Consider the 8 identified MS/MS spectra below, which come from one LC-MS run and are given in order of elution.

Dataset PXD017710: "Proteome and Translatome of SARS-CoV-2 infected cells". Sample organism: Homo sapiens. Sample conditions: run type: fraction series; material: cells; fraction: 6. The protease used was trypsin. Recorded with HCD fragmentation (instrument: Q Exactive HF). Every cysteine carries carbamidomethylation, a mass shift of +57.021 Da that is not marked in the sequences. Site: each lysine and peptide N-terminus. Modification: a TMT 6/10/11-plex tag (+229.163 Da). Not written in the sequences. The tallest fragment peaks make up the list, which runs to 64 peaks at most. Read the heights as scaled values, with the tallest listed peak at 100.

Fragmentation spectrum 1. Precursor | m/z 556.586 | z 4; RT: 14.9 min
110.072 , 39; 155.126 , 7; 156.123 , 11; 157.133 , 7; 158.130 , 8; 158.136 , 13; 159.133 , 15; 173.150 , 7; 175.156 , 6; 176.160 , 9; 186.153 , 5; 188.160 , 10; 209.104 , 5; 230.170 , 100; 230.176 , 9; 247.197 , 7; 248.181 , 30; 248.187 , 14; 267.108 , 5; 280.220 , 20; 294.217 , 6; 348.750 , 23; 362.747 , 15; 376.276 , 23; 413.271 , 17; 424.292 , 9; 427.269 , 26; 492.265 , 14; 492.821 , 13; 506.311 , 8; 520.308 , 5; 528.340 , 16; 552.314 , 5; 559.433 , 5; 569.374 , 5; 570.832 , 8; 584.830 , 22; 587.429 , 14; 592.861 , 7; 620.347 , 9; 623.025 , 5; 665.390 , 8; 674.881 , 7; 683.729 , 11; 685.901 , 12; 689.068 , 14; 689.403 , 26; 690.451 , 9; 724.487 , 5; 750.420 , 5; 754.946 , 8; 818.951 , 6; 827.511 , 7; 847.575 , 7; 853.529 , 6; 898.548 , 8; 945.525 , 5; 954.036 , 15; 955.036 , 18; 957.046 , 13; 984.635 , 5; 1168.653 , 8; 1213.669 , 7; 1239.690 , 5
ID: KHEWEAHNKK
Chance of being right: 0.99
Runners-up: none in contention
Calculated monoisotopic mass: 2222.3095 Da | Bonds covered: 8 of 9 | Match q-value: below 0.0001 | Protein's organism: Homo sapiens
Annotation:
imm. H	110.07
intact tag	230.17
b1(2+)	294.22
b2(2+)	362.75
y1	376.28
y3(2+)	424.29
b3(2+)	427.27
y4(2+)	492.82
b4(2+)	520.31
y5(2+)	528.34
a1	559.43
b5(2+)	584.83
b1	587.43
y6(2+)	592.86
b6(2+)	620.35
y7(2+)	685.90
b2	724.49
y8(2+)	750.42
y9(2+)	818.95
y3	847.58
b3	853.53
y4	984.64
b5	1168.65
b6	1239.69

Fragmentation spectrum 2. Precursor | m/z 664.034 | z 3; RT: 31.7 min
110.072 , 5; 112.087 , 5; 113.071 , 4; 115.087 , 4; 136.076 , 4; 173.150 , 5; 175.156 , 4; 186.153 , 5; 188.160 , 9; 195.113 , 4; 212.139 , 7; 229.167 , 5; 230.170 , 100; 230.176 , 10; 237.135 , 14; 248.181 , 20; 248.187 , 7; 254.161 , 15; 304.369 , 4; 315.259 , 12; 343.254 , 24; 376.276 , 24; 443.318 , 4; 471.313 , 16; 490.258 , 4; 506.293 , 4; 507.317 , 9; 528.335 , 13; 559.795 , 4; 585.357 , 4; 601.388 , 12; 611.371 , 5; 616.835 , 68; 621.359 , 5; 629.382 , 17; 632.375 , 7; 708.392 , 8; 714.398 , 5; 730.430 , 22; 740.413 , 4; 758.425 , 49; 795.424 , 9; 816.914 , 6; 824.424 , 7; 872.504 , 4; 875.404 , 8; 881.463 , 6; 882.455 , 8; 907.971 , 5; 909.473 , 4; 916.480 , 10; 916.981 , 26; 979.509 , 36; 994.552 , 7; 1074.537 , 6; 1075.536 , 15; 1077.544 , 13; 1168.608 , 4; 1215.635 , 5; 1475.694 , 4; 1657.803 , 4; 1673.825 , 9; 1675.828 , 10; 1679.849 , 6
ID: LQGTEPRPSSSNMK
Chance of being right: 0.99
Runners-up: none in contention
Calculated monoisotopic mass: 1989.0719 Da | Bonds covered: 12 of 13 | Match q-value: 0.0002 | Protein's organism: Homo sapiens
Annotation:
imm. R-NH3	112.09
intact tag	230.17
y2(2+)	254.16
a1	315.26
b1	343.25
y1	376.28
a2	443.32
b2	471.31
y7(2+)	490.26
b7(2+)	506.29
y2	507.32
b3	528.34
y8-NH3(2+)	559.80
a4	601.39
b4-H2O	611.37
y9(2+)	616.84
y3	621.36
b4	629.38
y4	708.39
a5	730.43
b5-H2O	740.41
b5	758.43
y5	795.42
y13(2+)	824.42
y6	882.46
y7	979.51
b7-NH3	994.55
y9-NH3	1215.64

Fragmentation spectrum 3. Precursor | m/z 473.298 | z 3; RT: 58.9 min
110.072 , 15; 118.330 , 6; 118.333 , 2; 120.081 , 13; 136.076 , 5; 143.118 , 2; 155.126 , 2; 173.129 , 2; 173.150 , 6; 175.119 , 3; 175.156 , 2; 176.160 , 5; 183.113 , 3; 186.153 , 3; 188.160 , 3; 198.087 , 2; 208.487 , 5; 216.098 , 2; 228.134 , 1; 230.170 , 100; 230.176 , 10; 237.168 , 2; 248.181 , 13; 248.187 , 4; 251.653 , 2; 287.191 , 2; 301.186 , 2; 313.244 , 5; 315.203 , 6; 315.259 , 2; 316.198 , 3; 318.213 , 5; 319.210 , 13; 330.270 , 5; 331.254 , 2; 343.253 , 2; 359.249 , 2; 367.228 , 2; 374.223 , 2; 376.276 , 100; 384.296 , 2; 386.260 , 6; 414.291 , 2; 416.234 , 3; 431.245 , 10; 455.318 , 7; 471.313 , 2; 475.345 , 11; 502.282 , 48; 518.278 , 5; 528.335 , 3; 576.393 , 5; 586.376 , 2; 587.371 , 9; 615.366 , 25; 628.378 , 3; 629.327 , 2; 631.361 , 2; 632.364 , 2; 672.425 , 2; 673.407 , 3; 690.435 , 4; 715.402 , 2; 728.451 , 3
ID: GSGAILNTVK
Chance of being right: 0.99
Runners-up: none in contention
Calculated monoisotopic mass: 1416.8706 Da | Bonds covered: 9 of 9 | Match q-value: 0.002 | Protein's organism: Homo sapiens
Annotation:
int(NT-H2O)	198.09
int(NT)	216.10
int(LN)	228.13
intact tag	230.17
b1	287.19
y1-NH3	359.25
b2	374.22
y1	376.28
b3	431.25
y2	475.35
b4	502.28
y3	576.39
a5	587.37
b5	615.37
y4-H2O	672.43
y4-NH3	673.41
y4	690.44
b6	728.45

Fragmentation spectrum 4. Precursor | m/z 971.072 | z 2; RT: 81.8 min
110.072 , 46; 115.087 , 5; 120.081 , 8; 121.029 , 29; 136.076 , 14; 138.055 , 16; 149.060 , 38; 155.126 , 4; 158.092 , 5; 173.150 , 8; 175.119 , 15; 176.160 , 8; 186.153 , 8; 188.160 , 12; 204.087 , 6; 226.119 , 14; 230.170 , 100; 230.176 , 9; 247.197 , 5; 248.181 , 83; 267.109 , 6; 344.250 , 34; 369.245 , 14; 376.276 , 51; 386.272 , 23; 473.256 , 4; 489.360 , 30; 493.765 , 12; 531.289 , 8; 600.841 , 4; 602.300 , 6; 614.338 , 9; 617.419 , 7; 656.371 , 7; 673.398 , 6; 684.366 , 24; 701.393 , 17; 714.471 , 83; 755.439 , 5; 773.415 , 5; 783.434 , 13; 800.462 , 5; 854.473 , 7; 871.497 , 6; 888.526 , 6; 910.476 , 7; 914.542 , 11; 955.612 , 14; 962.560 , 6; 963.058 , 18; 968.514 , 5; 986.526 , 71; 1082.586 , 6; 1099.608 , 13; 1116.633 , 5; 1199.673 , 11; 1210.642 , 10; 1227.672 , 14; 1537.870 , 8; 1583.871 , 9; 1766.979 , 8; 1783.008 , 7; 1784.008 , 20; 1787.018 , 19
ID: RWEVADLQPQLK
Chance of being right: 0.99
Runners-up: none in contention
Calculated monoisotopic mass: 1940.1249 Da | Bonds covered: 10 of 11 | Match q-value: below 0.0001 | Protein's organism: Homo sapiens
Annotation:
int(QP)	226.12
intact tag	230.17
y1	376.28
b1	386.27
y2	489.36
b6(2+)	493.77
b8(2+)	614.34
y3	617.42
a3	673.40
b3-NH3	684.37
b3	701.39
y4	714.47
b11(2+)	783.43
b4	800.46
b5-NH3	854.47
b5	871.50
y6	955.61
p-NH3(2+)	962.56
b6-H2O	968.51
b6	986.53
b7-NH3	1082.59
b7	1099.61
a8	1199.67
b8-NH3	1210.64
b8	1227.67
y11-H2O	1537.87

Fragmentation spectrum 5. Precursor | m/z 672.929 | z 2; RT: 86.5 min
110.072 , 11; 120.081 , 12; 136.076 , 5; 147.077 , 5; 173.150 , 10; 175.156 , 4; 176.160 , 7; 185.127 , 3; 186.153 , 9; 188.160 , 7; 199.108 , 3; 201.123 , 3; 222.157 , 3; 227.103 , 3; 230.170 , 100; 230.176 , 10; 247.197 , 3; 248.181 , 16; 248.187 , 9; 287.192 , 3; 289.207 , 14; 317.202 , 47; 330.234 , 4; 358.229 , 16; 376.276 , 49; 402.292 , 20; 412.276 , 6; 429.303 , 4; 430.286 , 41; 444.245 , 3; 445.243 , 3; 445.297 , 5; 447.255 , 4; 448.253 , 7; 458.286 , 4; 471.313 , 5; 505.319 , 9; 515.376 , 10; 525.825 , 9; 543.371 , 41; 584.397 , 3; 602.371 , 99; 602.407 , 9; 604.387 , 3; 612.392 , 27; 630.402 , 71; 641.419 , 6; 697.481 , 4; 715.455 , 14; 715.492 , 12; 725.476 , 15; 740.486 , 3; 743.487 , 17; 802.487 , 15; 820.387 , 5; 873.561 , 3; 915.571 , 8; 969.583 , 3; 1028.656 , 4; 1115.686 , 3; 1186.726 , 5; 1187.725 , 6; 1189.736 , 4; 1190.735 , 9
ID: SLLSLPEK
Chance of being right: 0.99
Runners-up: none in contention
Calculated monoisotopic mass: 1343.8430 Da | Bonds covered: 7 of 7 | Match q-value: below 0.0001 | Protein's organism: Homo sapiens
Annotation:
int(PE-CO)	199.11
int(LS)	201.12
int(PE)	227.10
intact tag	230.17
a1	289.21
b1	317.20
y4(2+)	358.23
y1	376.28
a2	402.29
b2-H2O	412.28
b2	430.29
y6(2+)	458.29
y2	505.32
a3	515.38
b3	543.37
y3	602.37
a4	602.41
b4-H2O	612.39
b4	630.40
y4	715.46
a5	715.49
b5-H2O	725.48
b5	743.49
y5	802.49
y6	915.57
b7	969.58
y7	1028.66
Probable co-eluting peptide: QILGVIDK, charge 2, m/z 672.44; its peaks: b2 471.31, b3 584.40, y3 604.39, b4 641.42, b5 740.49, y6 873.56

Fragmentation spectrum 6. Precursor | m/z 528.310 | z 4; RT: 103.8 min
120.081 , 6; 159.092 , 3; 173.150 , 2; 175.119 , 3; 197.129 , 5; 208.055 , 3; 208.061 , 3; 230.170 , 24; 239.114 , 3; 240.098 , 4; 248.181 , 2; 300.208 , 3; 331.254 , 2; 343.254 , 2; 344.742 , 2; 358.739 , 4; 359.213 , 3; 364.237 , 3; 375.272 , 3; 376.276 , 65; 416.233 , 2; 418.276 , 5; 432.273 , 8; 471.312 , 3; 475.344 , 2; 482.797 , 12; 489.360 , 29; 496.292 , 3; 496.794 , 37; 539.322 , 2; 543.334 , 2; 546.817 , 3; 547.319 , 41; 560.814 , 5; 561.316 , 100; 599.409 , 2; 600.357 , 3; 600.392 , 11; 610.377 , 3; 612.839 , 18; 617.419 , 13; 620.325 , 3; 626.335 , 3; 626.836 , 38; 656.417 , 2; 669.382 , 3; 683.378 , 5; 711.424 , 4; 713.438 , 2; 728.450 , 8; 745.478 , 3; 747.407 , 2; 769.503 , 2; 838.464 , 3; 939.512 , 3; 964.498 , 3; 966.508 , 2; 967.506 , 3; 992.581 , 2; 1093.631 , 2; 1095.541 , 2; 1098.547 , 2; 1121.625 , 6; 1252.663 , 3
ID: EKFEEMIQQIK
Chance of being right: 0.99
Runners-up: none in contention
Calculated monoisotopic mass: 2109.2112 Da | Bonds covered: 10 of 10 | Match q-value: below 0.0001 | Protein's organism: Homo sapiens
Annotation:
imm. F	120.08
intact tag	230.17
b2(2+)	358.74
b1	359.21
y1	376.28
b3(2+)	432.27
y2	489.36
b4(2+)	496.79
b5(2+)	561.32
y3-H2O	599.41
y3-NH3	600.39
y3	617.42
b6(2+)	626.84
b7(2+)	683.38
y4-NH3	728.45
y4	745.48
b8(2+)	747.41
b4	992.58
a5	1093.63
b5	1121.63
b6	1252.66

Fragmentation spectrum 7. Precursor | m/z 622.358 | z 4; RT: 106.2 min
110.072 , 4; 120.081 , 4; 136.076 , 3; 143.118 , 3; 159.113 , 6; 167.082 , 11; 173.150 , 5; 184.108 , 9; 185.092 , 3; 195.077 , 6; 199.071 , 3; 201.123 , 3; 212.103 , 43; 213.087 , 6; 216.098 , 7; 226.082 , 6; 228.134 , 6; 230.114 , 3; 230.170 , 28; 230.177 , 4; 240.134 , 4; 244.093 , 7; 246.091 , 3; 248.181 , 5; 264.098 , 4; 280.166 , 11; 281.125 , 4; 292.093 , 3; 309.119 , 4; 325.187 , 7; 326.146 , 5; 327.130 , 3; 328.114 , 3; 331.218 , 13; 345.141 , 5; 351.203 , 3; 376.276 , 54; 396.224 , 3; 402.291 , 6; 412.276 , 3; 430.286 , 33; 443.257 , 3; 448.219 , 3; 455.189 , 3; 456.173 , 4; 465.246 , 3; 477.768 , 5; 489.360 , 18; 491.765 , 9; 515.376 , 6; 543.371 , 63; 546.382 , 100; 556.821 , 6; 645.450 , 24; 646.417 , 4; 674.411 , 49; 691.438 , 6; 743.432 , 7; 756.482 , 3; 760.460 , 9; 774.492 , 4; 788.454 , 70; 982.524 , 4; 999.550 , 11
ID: TVLMNPNIASVQTNEVGLK
Chance of being right: 0.99
Runners-up: none in contention
Calculated monoisotopic mass: 2485.3980 Da | Bonds covered: 11 of 18 | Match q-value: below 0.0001 | Protein's organism: Homo sapiens
Annotation:
int(NP-CO)	184.11
int(NP)	212.10
int(TN)	216.10
int(NE-H2O)	226.08
int(NI)	228.13
int(QT)	230.11
intact tag	230.17
int(NE)	244.09
int(MN)	246.09
int(PNI)	325.19
int(NPN)	326.15
int(TNE-H2O)	327.13
b1	331.22
int(TNE)	345.14
y1	376.28
int(PNIA)	396.22
a2	402.29
b2-H2O	412.28
b2	430.29
y2	489.36
a3	515.38
b3	543.37
y3	546.38
y4	645.45
a4	646.42
b4	674.41
y5-H2O	756.48
a5	760.46
y5	774.49
b5	788.45
b7-NH3	982.52
b7	999.55

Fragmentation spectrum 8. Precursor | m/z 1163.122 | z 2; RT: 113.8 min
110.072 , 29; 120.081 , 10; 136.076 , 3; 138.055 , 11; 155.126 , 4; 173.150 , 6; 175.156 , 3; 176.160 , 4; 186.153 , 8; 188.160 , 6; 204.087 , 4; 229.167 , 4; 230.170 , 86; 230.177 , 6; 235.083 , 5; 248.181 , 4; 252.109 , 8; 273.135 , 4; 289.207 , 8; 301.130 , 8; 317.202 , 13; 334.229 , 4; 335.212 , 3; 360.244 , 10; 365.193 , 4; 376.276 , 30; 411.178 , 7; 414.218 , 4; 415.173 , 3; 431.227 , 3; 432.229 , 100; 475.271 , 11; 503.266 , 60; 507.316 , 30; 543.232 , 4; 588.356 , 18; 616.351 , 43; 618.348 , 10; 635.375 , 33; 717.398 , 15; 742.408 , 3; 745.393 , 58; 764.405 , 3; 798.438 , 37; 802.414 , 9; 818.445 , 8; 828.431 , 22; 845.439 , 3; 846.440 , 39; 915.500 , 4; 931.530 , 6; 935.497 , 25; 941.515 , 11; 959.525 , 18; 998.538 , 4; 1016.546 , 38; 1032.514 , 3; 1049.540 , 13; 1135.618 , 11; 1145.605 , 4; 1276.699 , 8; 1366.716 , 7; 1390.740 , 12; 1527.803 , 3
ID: SDALETLGFLNHYQMK
Chance of being right: 0.99
Runners-up: none in contention
Calculated monoisotopic mass: 2324.2240 Da | Bonds covered: 14 of 15 | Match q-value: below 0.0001 | Protein's organism: Homo sapiens
Annotation:
imm. H	110.07
imm. F	120.08
imm. Y	136.08
intact tag	230.17
int(NH)	252.11
int(HY-CO)	273.14
a1	289.21
int(HY)	301.13
b1	317.20
int(LNH)	365.19
y1	376.28
b2-H2O	414.22
int(NHY)	415.17
b2	432.23
a3	475.27
b3	503.27
y2	507.32
int(NHYQ)	543.23
a4	588.36
b4	616.35
y3-NH3	618.35
y3	635.38
a5	717.40
b5	745.39
b12(2+)	764.41
y4	798.44
a6	818.45
b6-H2O	828.43
b6	846.44
a7	931.53
y5	935.50
b7-H2O	941.52
b7	959.53
b8-H2O	998.54
b8	1016.55
y6-NH3	1032.51
y6	1049.54
b9-H2O	1145.61
b10	1276.70
y9	1366.72
b11	1390.74
b12	1527.80